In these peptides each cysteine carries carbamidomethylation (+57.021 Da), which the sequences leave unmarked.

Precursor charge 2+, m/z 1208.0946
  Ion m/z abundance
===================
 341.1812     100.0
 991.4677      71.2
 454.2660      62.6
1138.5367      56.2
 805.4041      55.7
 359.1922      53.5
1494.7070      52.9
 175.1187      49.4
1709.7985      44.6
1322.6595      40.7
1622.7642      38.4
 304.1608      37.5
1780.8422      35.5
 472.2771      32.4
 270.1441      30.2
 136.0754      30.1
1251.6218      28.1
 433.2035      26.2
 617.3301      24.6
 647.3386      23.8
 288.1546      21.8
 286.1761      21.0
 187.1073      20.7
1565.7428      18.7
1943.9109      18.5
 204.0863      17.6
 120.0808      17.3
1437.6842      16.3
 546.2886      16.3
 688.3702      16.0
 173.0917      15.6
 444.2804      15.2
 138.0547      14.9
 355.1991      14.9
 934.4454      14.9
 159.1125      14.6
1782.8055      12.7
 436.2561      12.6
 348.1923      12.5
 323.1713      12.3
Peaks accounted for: {"y1": 175.1187, "y2": 304.1608, "y3": 433.2035, "y4": 546.2886, "y5": 647.3386, "y7": 805.4041, "y8": 934.4454, "y9": 991.4677, "y10": 1138.5367, "y11": 1251.6218, "y12": 1322.6595, "y13": 1437.6842, "y14": 1494.7070, "y15": 1565.7428, "y16": 1622.7642, "y17": 1709.7985, "y18": 1780.8422, "y19": 1943.9109, "b2": 187.1073, "b3": 288.1546, "b4": 359.1922, "b5": 472.2771, "b3-H2O": 270.1441, "b4-H2O": 341.1812, "b5-H2O": 454.2660, "b6-H2O": 617.3301, "b7-H2O": 688.3702, "a2": 159.1125, "a5": 444.2804, "int TA": 173.0917, "int TAL": 286.1761, "int ALY": 348.1923, "immonium F": 120.0808, "immonium Y": 136.0754}
Peptide call: SVTALYASGAGDALFGEGTTLEER, 99%
Modifications: none
Calculated mass: 2414.1601 Da
Precursor error: +6.0 ppm
Share of listed intensity explained: 93%
Cleavages seen: 21 of 23
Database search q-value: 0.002
Protein match: Collagen alpha-1(XII) chain (COL12A1, Q99715)
Residues: 882-905
Measured neutral mass: 2414.175 Da
Termini: one end was not made by the enzyme
Order taken from the database: S1-V2, G18-T19

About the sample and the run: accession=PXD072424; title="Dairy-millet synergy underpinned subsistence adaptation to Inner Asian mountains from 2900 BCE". Sample: Homo sapiens. Conditions of this sample: material: dental calculus; extract: EDTA demineralization, FASP tryptic digest. The proteins underwent trypsin digestion. Recorded on Q Exactive HF.